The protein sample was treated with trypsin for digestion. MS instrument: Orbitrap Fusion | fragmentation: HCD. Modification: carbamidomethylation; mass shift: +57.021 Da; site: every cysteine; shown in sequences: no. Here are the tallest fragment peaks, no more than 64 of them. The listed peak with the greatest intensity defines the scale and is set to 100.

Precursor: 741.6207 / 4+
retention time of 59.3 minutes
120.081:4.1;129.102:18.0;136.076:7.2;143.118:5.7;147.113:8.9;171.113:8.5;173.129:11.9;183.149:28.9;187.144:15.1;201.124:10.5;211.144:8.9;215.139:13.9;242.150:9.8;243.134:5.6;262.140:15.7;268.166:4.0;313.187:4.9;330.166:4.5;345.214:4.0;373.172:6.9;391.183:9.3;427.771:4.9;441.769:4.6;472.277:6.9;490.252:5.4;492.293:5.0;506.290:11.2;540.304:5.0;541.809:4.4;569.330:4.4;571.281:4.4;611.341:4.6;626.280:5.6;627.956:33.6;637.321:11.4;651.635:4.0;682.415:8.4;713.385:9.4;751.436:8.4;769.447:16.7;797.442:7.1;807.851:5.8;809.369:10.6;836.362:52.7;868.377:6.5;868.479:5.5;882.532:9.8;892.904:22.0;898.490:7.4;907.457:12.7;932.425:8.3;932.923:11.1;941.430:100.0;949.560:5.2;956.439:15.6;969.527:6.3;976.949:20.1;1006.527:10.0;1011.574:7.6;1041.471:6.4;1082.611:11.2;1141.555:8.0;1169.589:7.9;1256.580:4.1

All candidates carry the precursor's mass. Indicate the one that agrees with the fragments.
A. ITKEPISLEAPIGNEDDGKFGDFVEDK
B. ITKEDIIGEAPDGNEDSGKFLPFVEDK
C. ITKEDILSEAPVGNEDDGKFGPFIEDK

The answer is ITKEPISLEAPIGNEDDGKFGDFVEDK, option A. b and y ion matches: 29 for A, 8 for B and 6 for C.

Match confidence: confident, 99%
Peaks accounted for:
| m/z | ion |
|---|---|
| 120.081 | F immonium |
| 129.102 | y1-H2O |
| 147.113 | y1 |
| 173.129 | internal-IS-CO |
| 183.149 | internal-PI-CO |
| 187.144 | a2 |
| 201.124 | internal-IS |
| 211.144 | internal-PI |
| 215.139 | b2 |
| 243.134 | internal-LE |
| 262.140 | y2 |
| 268.166 | internal-PIG |
| 330.166 | internal-SLE |
| 373.172 | y3-H2O |
| 391.183 | y3 |
| 441.769 | b8++ |
| 472.277 | b4 |
| 490.252 | y4 |
| 506.290 | b9++ |
| 540.304 | internal-PISLE |
| 541.809 | b10++ |
| 569.330 | b5 |
| 571.281 | y10++ |
| 611.341 | internal-PISLEA |
| 626.280 | internal-PIGNED |
| 627.956 | y17+++ |
| 637.321 | y5 |
| 651.635 | y18+++ |
| 682.415 | b6 |
| 751.436 | b7-H2O |
| 769.447 | b7 |
| 807.851 | y14++ |
| 809.369 | y7 |
| 836.362 | y15++ |
| 882.532 | b8 |
| 892.904 | y16++ |
| 932.425 | y17-H2O++ |
| 932.923 | y17-NH3++ |
| 941.430 | y17++ |
| 956.439 | y8 |
| 976.949 | y18++ |
| 1011.574 | b9 |
| 1041.471 | y19++ |
| 1082.611 | b10 |
| 1141.555 | y10 |
| 1256.580 | y11 |
Likely also present: AVAAYVMQEVSSVK/2 at m/z 741.39, with b2 171.113, b3 242.150, b4 313.187, y8 907.457, y9 1006.527, y10 1169.589